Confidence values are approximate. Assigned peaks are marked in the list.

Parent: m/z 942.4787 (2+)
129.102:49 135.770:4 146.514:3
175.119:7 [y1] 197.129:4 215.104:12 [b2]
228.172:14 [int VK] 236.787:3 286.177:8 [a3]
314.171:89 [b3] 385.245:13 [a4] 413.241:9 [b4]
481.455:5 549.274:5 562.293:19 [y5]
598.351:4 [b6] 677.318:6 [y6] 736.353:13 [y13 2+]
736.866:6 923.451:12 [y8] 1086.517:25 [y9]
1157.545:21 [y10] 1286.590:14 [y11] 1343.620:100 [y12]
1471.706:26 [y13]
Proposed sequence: VDVVKGEAYFVDSNSVR (prob. 99%)
Calculated monoisotopic mass: 1882.9425 Da
Mass error: +0.2 ppm
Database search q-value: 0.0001
Protein match: Dihydrolipoyl dehydrogenase (pdhD, P21880)
Position in protein: 112-128
Taxon: Bacillus subtilis
Precursor neutral mass: 1882.943 Da

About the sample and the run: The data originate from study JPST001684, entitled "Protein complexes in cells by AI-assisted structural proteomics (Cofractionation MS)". The specimen is from Bacillus subtilis subsp. subtilis str. 168. Proteins were cut into peptides with trypsin. Spectra were acquired on Q Exactive.